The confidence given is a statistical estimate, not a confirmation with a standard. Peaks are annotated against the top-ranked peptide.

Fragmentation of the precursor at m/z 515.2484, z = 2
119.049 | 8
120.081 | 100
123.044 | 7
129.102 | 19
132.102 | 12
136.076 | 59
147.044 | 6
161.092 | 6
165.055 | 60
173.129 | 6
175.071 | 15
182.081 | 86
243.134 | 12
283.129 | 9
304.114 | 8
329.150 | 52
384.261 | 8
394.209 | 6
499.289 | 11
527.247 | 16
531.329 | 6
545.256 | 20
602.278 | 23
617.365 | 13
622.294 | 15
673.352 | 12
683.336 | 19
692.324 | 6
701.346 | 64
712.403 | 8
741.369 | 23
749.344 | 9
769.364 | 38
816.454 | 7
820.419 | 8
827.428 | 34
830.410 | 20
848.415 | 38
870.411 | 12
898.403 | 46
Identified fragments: 182.081 -> y1 +Y, 329.150 -> y2 +F, 712.403 -> y6, 827.428 -> y7 +D, 545.256 -> b5, 602.278 -> b6 +G, 701.346 -> b7 +V, 848.415 -> b8 +F, 527.247 -> b5-H2O, 683.336 -> b7-H2O, 830.410 -> b8-H2O, 175.071 -> a2, 673.352 -> a7, 820.419 -> a8, 384.261 -> internal KVGV, 120.081 -> imm. F, 136.076 -> imm. Y
Putative IDs:
- DSDKVGVFY (very strong, 99%)
Monoisotopic mass: 1028.4815 Da
Error: +0.7 ppm
Share of listed intensity explained: 63%
Backbone bonds with an ion: 6 of 8
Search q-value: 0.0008
Protein match: Protein-arginine deiminase type-2 (PADI2, Q9Y2J8)
Taxon: Homo sapiens
Measured neutral mass: 1028.482 Da
Order not fixed by the main ion series: D1-S2, K4-V5

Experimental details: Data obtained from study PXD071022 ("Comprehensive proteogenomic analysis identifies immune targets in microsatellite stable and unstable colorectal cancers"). The material is from Homo sapiens. Sample conditions: material: primary tumor tissue (colon); clinical group: colorectal adenocarcinoma; extract: HLA class I peptides (W6/32 immunoprecipitation). Which protease was used? None; the peptides were measured undigested. The peptides were measured on Orbitrap Ascend.